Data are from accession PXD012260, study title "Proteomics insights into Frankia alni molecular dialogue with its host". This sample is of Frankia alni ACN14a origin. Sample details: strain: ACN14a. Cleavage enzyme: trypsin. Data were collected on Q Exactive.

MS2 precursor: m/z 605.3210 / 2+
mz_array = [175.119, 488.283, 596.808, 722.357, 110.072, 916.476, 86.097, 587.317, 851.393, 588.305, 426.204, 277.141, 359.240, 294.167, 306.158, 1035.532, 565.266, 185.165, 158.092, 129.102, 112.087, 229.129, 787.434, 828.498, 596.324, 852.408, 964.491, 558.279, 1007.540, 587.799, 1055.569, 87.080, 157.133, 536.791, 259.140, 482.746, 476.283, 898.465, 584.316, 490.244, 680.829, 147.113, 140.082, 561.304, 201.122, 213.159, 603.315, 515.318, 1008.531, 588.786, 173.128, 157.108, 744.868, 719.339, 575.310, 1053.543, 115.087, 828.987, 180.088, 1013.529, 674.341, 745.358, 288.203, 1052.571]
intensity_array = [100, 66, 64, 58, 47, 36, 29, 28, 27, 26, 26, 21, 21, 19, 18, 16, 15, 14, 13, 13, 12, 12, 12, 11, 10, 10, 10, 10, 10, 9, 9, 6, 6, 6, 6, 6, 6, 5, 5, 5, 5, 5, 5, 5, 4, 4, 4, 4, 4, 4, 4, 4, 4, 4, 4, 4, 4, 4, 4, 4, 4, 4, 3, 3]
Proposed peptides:
1) HRELADEIAR 99%
PTMs: none | Calculated monoisotopic mass: 1208.6262 Da | Explained intensity: 67% | Cleavages seen: 9 of 9 | Residues whose order the peaks leave open: none
Peak labels: y1 175.119, y3 359.240, y4 488.283, y5 603.315, y6 674.341, y7 787.434, y8 916.476, y9^2 536.791, b2 294.167, b6 722.357, b7 851.393, b7^2 426.204, b8 964.491, b8^2 482.746, b9 1035.532, y1-H2O 157.108, y1-NH3 158.092, y2-NH3 229.129, y8-H2O 898.465, b2-NH3 277.141, prec-NH3^2 596.808, immonium L/I 86.097, immonium H 110.072, immonium R-NH3 112.087